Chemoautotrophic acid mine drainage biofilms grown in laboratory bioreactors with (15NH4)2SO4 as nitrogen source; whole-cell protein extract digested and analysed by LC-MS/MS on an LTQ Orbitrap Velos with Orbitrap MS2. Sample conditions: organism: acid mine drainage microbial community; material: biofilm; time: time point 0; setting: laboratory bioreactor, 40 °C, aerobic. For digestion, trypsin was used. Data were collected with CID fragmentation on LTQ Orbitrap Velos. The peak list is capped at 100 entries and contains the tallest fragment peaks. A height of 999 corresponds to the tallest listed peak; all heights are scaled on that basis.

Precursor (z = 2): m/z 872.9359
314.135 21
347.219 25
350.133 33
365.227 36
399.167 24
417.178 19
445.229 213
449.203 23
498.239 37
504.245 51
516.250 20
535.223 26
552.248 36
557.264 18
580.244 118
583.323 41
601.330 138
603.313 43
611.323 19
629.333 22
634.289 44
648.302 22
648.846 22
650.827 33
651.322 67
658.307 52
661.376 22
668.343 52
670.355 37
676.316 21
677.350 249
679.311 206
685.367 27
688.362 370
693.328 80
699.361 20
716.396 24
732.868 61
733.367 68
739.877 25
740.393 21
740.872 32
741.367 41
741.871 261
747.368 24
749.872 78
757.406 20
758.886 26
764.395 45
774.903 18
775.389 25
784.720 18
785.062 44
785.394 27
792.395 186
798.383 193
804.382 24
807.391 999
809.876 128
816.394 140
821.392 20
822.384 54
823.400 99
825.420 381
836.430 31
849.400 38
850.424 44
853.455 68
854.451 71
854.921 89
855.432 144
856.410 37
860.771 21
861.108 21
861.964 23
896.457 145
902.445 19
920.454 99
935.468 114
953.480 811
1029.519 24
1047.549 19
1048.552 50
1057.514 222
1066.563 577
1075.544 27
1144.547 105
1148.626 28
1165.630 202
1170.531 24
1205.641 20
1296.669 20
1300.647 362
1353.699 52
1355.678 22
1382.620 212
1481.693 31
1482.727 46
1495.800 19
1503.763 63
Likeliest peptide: VYEGMVIGAHSRPTDL
Assignment confidence: firm
Elemental formula: C76H121N21O24S | Precursor error: -2.4 ppm | Matched intensity: 74% | Backbone bonds with an ion: 14 of 15 | Specificity: one end was not made by the enzyme
Assignments: 807.39 [b15++] | 953.48 [y9] | 1066.56 [y10] | 825.42 [y7] | 688.36 [y6] | 1300.65 [b12] | 741.87 [y14++] | 677.35 [y13++] | 1057.51 [b10] | 445.23 [y4] | 679.31 [b6] | 1165.63 [y11] | 798.38 [b15-H2O++] | 792.40 [b7] | 896.46 [y8] | 601.33 [y5] | 580.24 [b5] | 935.47 [y9-H2O] | 1144.55 [b11] | 920.45 [b9] | 823.40 [y15++] | 749.87 [b14++] | 733.37 [y14-H2O++ isotope] | 732.87 [y14-H2O++] | 1353.70 [y13] | 668.34 [y13-H2O++] | 1048.55 [y10-H2O] | 1482.73 [y14] | 764.40 [a7] | 741.37 [b14-NH3++] | 583.32 [y11++] | 670.36 [y6-H2O] | 552.25 [a5] | 350.13 [internal YEG] | 650.83 [b12++] | 740.87 [b14-H2O++] | 1029.52 [a10] | 449.20 [b4] | 648.85 [y12++] | 314.14 [internal PTD] | 1296.67 [y12] | 902.45 [b9-H2O] | 417.18 [internal EGMV]